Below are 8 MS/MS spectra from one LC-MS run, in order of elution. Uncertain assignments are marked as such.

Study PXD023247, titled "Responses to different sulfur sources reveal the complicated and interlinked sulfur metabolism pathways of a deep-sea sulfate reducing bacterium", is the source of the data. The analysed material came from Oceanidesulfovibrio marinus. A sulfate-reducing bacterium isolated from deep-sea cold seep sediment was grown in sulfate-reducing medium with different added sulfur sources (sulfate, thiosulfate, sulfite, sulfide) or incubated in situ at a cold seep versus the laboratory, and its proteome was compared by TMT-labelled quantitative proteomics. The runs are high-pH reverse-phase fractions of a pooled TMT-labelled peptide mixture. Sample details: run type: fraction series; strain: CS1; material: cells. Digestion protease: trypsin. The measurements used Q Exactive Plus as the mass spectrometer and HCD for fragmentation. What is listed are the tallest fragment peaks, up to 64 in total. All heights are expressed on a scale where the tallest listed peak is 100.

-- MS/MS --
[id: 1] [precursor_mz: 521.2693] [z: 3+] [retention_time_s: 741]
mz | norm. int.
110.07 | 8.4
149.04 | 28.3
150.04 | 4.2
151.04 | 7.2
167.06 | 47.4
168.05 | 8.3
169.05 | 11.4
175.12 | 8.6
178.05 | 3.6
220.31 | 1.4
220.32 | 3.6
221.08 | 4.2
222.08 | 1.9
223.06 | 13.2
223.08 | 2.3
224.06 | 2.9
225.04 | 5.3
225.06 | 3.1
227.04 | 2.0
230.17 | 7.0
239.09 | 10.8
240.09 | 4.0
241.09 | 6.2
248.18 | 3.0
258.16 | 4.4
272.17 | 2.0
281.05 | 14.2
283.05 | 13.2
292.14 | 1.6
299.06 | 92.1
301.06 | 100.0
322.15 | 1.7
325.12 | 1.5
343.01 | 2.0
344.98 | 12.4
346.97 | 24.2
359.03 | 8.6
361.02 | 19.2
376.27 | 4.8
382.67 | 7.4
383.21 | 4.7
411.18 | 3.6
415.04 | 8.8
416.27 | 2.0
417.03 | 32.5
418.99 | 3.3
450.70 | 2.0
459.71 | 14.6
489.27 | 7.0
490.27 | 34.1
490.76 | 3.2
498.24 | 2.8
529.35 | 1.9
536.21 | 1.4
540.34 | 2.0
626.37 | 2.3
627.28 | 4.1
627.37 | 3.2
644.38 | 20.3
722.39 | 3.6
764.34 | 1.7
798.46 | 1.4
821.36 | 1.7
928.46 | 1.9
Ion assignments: 175.12 y1 | 383.21 y3 | 498.24 y4 | 627.28 y5 | 764.34 y6 | 382.67 y6²⁺ | 821.36 y7 | 411.18 y7²⁺ | 459.71 y8²⁺ | 416.27 b2 | 529.35 b3 | 644.38 b4 | 798.46 b6 | 450.70 y8-H2O²⁺ | 626.37 b4-H2O | 110.07 imm. H | 230.17 whole tag
Best match: [TMT6plex]-SVLDPGHEDHAR - high, 90%
Error: +0.8 ppm
Cleavages seen: 9 of 11

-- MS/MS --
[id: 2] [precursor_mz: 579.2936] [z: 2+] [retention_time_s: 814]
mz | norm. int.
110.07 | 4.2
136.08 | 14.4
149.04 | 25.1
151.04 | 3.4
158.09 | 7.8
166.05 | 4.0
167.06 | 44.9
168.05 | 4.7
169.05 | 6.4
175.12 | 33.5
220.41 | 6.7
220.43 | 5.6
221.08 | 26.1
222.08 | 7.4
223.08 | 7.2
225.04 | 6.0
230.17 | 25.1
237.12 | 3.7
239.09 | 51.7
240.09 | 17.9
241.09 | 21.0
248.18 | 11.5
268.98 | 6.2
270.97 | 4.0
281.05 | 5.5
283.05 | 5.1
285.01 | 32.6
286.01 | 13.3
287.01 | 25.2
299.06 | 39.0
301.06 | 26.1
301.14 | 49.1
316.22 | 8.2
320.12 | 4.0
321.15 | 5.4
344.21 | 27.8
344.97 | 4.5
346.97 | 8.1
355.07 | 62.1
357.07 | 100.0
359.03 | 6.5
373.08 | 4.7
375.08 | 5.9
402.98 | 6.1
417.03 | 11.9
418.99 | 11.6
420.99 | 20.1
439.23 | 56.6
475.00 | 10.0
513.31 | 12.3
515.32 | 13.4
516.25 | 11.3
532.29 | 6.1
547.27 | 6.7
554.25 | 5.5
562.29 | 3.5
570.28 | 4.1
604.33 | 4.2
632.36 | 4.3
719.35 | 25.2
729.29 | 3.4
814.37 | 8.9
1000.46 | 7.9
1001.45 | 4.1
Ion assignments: 175.12 y1 | 439.23 y3 | 554.25 y4 | 814.37 y6 | 344.21 b1 | 604.33 b3 | 719.35 b4 | 158.09 y1-NH3 | 321.15 y2-NH3 | 316.22 a1 | 570.28 parent-H2O²⁺ | 136.08 imm. Y | 230.17 whole tag
Best match: [TMT6plex]-NPYN[Deamidated]TYR - high, 95%
Error: +0.9 ppm
Cleavages seen: 4 of 6

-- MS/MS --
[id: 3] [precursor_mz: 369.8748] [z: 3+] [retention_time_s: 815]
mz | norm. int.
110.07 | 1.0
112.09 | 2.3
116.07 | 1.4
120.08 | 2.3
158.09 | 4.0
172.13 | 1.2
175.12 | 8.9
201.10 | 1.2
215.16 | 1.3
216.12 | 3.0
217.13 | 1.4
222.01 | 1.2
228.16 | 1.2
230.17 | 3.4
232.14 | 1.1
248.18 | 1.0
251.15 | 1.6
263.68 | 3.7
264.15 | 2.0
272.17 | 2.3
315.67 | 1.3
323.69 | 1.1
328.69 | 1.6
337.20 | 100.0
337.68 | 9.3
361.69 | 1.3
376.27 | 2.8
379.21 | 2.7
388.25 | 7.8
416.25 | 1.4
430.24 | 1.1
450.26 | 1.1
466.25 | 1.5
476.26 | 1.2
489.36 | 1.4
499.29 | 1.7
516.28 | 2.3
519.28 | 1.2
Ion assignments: 175.12 y1 | 232.14 y2 | 379.21 y3 | 251.15 b2²⁺ | 315.67 b3²⁺ | 158.09 y1-NH3 | 112.09 imm. R-NH3 | 120.08 imm. F | 230.17 whole tag
Best match: [TMT6plex]-RDEVFGR - moderate, 70%; alternatively none of these - very low, 30%

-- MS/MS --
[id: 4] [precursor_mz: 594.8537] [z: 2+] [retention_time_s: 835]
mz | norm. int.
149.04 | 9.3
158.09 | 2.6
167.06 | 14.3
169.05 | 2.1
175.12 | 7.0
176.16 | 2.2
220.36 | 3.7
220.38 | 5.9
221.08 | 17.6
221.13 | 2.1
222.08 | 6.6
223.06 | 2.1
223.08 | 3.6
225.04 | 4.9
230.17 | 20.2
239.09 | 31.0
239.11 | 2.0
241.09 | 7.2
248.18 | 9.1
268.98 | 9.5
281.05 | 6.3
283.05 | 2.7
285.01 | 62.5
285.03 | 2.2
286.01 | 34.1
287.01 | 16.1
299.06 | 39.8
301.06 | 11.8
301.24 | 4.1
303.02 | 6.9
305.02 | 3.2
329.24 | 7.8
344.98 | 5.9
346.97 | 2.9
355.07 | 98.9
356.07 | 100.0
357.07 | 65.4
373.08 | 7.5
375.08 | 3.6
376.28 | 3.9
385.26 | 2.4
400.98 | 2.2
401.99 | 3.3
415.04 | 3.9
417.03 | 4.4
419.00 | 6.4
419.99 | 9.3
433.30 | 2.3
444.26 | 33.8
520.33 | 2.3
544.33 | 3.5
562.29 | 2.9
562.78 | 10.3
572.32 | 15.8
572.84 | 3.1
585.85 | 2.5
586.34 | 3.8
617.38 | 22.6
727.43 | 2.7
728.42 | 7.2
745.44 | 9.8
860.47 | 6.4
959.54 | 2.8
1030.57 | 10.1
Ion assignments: 376.28 y1 | 433.30 y2 | 520.33 y3 | 617.38 y4 | 745.44 y5 | 860.47 y6 | 329.24 b1 | 444.26 b2 | 572.32 b3 | 727.43 y5-H2O | 728.42 y5-NH3 | 301.24 a1 | 544.33 a3 | 585.85 parent-H2O²⁺ | 586.34 parent-NH3²⁺ | 230.17 whole tag
Best match: [TMT6plex]-VN[Deamidated]QPSGK[TMT6plex] - very high, 99%
Error: +1.1 ppm
Cleavages seen: 6 of 6

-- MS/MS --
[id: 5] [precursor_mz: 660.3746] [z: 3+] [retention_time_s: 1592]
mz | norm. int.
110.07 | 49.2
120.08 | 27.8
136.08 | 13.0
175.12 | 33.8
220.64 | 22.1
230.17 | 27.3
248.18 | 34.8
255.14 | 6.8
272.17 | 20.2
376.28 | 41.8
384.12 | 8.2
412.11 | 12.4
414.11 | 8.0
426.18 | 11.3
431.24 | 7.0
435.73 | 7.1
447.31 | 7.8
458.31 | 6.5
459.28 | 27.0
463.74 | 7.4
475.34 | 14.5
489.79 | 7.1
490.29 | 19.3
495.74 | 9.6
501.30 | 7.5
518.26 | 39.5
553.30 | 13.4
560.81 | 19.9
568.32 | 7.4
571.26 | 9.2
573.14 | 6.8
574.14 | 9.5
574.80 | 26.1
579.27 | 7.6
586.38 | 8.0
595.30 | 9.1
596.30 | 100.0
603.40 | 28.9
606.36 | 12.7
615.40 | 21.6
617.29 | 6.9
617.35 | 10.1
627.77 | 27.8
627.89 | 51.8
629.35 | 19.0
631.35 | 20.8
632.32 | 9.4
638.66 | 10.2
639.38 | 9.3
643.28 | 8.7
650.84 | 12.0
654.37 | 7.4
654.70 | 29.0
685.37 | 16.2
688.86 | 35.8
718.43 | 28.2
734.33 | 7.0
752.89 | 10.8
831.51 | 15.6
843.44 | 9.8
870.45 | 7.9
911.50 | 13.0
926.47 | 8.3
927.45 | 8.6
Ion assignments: 376.28 y1 | 475.34 y2 | 603.40 y3 | 718.43 y4 | 831.51 y5 | 501.30 b2 | 518.26 b7²⁺ | 574.80 b8²⁺ | 631.35 b9²⁺ | 688.86 b10²⁺ | 752.89 b11²⁺ | 586.38 y3-NH3 | 654.37 parent-H2O³⁺ | 654.70 parent-NH3³⁺ | 553.30 int(PNLLD) | 110.07 imm. H | 230.17 whole tag
Best match: [TMT6plex]-RN[Deamidated]EHGPNLLDQVK[TMT6plex] - moderate, 70%; alternatively [TMT6plex]-RNEHGPN[Deamidated]LLDQVK[TMT6plex] - very low, 25%
The doubt is over which residue is modified.

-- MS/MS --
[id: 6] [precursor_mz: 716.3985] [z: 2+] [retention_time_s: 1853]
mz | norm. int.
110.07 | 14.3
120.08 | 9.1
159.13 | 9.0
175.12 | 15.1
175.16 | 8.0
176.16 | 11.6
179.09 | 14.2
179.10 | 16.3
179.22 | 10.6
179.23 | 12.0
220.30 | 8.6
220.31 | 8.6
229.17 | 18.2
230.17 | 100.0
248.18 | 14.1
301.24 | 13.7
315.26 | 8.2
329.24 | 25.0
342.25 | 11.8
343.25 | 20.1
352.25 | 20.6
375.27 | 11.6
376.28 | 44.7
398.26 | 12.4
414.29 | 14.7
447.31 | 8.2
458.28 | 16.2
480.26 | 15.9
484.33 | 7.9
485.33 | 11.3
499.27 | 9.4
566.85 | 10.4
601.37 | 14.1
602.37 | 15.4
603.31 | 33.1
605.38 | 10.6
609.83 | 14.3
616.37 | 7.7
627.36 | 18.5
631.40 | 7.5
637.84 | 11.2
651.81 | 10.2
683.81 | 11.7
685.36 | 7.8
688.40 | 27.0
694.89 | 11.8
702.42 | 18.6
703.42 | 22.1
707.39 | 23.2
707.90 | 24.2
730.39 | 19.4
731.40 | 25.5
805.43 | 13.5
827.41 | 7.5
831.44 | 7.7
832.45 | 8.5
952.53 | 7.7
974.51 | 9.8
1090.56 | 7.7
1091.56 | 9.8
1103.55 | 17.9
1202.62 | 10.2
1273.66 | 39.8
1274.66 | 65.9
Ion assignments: 376.28 y1 | 447.31 y2 | 605.38 y4 | 974.51 y7 | 1103.55 y8 | 329.24 b1 | 458.28 b2 | 827.41 b5 | 301.24 a1 | 707.39 parent-H2O²⁺ | 120.08 imm. F | 230.17 whole tag | 707.90 parent-H2O²⁺ 13C
Best match: [TMT6plex]-VEAFEASAK[TMT6plex] with a sodium ion in place of a proton (+21.982 Da) (unlocalised) - high, 90%

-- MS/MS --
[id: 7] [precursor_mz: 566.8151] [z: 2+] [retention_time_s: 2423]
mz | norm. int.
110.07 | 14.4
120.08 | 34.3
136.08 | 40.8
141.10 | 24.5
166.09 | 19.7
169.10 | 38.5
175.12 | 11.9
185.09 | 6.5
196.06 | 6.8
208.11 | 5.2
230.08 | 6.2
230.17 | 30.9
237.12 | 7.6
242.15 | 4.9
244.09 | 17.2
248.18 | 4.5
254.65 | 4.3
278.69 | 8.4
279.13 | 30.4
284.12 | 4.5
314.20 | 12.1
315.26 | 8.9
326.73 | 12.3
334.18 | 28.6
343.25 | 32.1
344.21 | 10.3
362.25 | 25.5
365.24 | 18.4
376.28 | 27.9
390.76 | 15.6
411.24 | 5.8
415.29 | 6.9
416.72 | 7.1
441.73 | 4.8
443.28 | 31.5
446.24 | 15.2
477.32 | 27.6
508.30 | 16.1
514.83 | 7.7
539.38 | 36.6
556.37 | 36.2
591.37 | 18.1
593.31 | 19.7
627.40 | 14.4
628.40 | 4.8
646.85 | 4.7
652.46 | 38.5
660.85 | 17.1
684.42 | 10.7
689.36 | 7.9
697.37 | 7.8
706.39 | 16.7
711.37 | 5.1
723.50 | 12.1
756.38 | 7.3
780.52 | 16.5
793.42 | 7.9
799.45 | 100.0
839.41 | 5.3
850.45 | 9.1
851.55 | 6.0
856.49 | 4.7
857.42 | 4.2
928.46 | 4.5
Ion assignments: 166.09 y1 | 237.12 y2 | 334.18 y3 | 344.21 b1 | 443.28 b2 | 556.37 b3 | 627.40 b4 | 684.42 b5 | 799.45 b6 | 415.29 a2 | 242.15 int(IAG) | 244.09 int(AGD) | 284.12 int(DPA) | 120.08 imm. F | 230.17 whole tag
Best match: [TMT6plex]-NVIAGDPAF - very high, 99%
Error: +2.6 ppm
Cleavages seen: 8 of 8

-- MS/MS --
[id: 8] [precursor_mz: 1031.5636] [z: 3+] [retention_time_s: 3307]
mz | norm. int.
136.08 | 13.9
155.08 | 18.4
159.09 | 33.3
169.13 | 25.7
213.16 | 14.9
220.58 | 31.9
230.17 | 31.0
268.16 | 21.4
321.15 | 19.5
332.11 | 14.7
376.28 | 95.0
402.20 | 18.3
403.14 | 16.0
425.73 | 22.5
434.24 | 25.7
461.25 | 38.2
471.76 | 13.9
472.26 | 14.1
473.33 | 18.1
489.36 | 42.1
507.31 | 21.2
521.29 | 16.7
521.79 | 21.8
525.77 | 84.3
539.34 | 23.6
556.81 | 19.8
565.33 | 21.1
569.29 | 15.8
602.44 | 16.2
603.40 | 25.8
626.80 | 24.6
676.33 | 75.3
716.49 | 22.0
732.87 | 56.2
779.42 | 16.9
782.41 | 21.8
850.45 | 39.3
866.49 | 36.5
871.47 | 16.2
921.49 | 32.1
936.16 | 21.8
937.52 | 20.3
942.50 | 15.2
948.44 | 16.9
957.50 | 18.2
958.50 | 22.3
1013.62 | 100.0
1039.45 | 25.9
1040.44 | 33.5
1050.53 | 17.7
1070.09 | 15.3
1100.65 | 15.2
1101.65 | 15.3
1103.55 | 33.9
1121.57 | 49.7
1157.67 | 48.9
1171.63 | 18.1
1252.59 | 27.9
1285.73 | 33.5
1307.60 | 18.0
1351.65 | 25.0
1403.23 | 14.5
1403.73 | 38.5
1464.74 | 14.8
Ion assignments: 376.28 y1 | 489.36 y2 | 603.40 y3 | 716.49 y4 | 1013.62 y7 | 507.31 y7²⁺ | 1100.65 y8 | 1157.67 y9 | 1285.73 y11 | 779.42 b5 | 850.45 b6 | 921.49 b7 | 1050.53 b8 | 1252.59 b10 | 1351.65 b11 | 1464.74 b12 | 332.11 int(ESD) | 403.14 int(AESD) | 136.08 imm. Y | 230.17 whole tag | 1101.65 y8 13C
Best match: [TMT6plex]-AYDSLAAESDVIVLEGAGSPAEINLK[TMT6plex] with an M+2 precursor - very high, 99%
Cleavages seen: 15 of 25